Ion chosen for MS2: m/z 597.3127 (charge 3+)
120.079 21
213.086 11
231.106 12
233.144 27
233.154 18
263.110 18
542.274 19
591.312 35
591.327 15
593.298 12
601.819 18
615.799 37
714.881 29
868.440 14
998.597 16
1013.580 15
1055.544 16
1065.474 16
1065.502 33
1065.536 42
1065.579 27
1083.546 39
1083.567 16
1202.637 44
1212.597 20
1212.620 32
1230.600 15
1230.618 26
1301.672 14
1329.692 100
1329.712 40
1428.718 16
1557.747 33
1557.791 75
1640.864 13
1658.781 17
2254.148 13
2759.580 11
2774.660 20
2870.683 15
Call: NAIRHFENTFVVETL
Match probability: 0.99
Alternatives: none
PTMs: none | Elemental formula: C81H124N22O24 | Theoretical neutral mass: 1788.9159 Da | Matched intensity: 53% | Backbone bonds with an ion: 7 of 14 | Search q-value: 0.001 | From protein: Integral membrane protein 2C (ITM2C, Q9NQX7) | Residues: 248-262 | Protein's organism: Homo sapiens | Neutral mass: 1788.916 Da | Stretches of unproven order: N1-E7, N8-T9
Explained peaks: 120.079 = immonium F; 233.154 = y2; 542.274 = b9++; 591.312 = prec-H2O+++; 615.799 = b10++; 714.881 = b12++; 868.440 = b7; 1055.544 = a9; 1065.536 = b9-H2O; 1083.546 = b9; 1212.597 = b10-H2O; 1230.600 = b10; 1301.672 = a11; 1329.692 = b11; 1428.718 = b12; 1557.791 = b13; 1640.864 = b14-H2O; 1658.781 = b14

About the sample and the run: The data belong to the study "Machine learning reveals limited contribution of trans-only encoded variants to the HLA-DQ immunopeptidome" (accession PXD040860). Species: Homo sapiens. The peptides were not produced by a protease digestion step. MS/MS acquired on TripleTOF 5600.